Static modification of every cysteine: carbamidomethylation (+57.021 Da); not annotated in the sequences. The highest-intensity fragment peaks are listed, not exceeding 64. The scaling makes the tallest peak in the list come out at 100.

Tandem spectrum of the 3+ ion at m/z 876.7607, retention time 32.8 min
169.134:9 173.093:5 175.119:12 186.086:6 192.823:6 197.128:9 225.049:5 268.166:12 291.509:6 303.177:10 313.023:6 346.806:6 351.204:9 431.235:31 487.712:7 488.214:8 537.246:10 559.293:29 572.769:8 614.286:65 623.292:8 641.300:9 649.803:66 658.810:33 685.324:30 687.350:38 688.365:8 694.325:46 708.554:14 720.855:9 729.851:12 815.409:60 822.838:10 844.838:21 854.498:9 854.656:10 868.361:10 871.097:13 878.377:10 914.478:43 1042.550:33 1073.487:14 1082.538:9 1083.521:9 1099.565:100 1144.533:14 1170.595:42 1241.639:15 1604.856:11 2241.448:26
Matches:
* SGSSREDSAPVATAAAAGQVQQQQQR - confident
Modified residues: none | Explained intensity: 80% | Backbone bonds with an ion: 16 of 25 | Protein's organism: Homo sapiens | Neutral mass: 2627.260 Da | Order not fixed by the main ion series: S1-P10
Peak annotations: {"169.134": "int PV-CO", "173.093": "int AT", "175.119": "y1", "186.086": "int GQ", "197.128": "int PV", "268.166": "int APV", "303.177": "y2", "431.235": "y3", "487.712": "b10²⁺", "488.214": "int SRED", "537.246": "b11²⁺", "559.293": "y4", "572.769": "b12²⁺", "614.286": "b13-H2O²⁺", "623.292": "b13²⁺", "649.803": "b14-H2O²⁺", "658.810": "b14²⁺", "685.324": "b15-H2O²⁺", "687.350": "y5", "694.325": "b15²⁺", "729.851": "b16²⁺", "815.409": "y6", "871.097": "prec-NH3³⁺", "914.478": "y7", "1042.550": "y8", "1073.487": "b11", "1082.538": "y9-NH3", "1099.565": "y9", "1144.533": "b12", "1170.595": "y10", "1241.639": "y11"}

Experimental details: The sample was prepared from Homo sapiens. MS2 fragmentation method: HCD.